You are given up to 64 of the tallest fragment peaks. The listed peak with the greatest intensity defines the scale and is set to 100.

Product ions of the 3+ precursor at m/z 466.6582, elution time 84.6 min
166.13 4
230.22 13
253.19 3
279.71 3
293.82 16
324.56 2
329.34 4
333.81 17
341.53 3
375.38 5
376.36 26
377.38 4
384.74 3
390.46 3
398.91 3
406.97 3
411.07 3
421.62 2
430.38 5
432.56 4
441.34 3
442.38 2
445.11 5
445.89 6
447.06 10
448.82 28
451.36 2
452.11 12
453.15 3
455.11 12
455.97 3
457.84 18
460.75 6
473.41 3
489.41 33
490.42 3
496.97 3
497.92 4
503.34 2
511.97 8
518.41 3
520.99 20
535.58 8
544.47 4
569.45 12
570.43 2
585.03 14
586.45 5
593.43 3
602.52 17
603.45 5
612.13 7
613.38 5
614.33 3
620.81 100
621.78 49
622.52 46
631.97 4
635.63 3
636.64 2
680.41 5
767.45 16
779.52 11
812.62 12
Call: [TMT6plex]-VTRPLLLK[TMT6plex] (60%); else [TMT6plex]-SRLPILIK[TMT6plex] (35%)
More than one peptide fits the precursor and some of the fragments.
Precursor neutral mass: 1396.953 Da
Ion assignments, assuming the first:
mz,ion
293.82,b3²⁺
329.34,b1
376.36,y1
377.38,y1 isotope
406.97,y5²⁺
430.38,b2
489.41,y2
490.42,y2 isotope
511.97,b7²⁺
535.58,y7²⁺
569.45,b3-NH3
570.43,b3-NH3 isotope
586.45,b3
602.52,y3
603.45,y3 isotope
812.62,y5

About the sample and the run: In terms of species, the sample is from Homo sapiens. Sample conditions: run type: fraction series; strain: Jurkat; material: cells; health: T-cell acute lymphoblastic leukemia cell line; time: 4 hours; tmt channels: vehicle (DMSO) x3, ALV1 1 µM, ALV2 1 µM; fraction: 22. The proteins underwent trypsin digestion. Acquisition: CID on Orbitrap Fusion Lumos. Low-resolution MS/MS; allow 0.5 m/z on fragment masses.